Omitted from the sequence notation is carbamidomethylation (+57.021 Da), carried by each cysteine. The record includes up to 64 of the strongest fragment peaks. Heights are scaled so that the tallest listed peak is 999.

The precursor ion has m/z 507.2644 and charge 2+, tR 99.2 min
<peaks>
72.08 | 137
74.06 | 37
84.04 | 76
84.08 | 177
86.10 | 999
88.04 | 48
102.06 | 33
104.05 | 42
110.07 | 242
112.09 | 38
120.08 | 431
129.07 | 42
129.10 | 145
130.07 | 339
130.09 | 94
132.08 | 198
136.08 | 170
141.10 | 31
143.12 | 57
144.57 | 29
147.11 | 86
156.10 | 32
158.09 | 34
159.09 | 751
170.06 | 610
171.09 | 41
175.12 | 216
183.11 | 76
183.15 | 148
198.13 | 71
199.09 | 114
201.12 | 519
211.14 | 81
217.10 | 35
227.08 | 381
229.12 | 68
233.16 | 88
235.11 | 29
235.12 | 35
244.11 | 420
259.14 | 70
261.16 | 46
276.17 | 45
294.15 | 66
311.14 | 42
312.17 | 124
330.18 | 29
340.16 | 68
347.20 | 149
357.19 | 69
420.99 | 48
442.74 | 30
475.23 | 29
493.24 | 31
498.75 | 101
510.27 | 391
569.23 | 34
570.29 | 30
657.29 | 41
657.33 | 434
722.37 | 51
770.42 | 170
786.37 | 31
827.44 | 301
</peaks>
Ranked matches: {"WGLFYATR": 0.99}
Modifications: none
Theoretical neutral mass: 1012.5131 Da
Protein's organism: Dicentrarchus labrax
Measured neutral mass: 1012.514 Da
Peak identities:
- 74.06: immonium T
- 86.10: immonium L/I
- 112.09: immonium R-NH3
- 120.08: immonium F
- 136.08: immonium Y
- 158.09: y1-NH3
- 159.09: immonium W
- 175.12: y1
- 233.16: internal LF-CO
- 235.11: internal YA
- 244.11: b2
- 259.14: y2-NH3
- 261.16: internal LF
- 276.17: y2
- 311.14: internal FY
- 330.18: y3-NH3
- 347.20: y3
- 357.19: b3
- 493.24: y4-NH3
- 498.75: parent-NH3++
- 510.27: y4
- 657.33: y5
- 770.42: y6
- 827.44: y7

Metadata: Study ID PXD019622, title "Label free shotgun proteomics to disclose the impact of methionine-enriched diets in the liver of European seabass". Sample origin: Dicentrarchus labrax. Recorded for this sample: material: liver; time: 85 days of feeding. Proteolysis was carried out with trypsin. Source instrument: Q Exactive.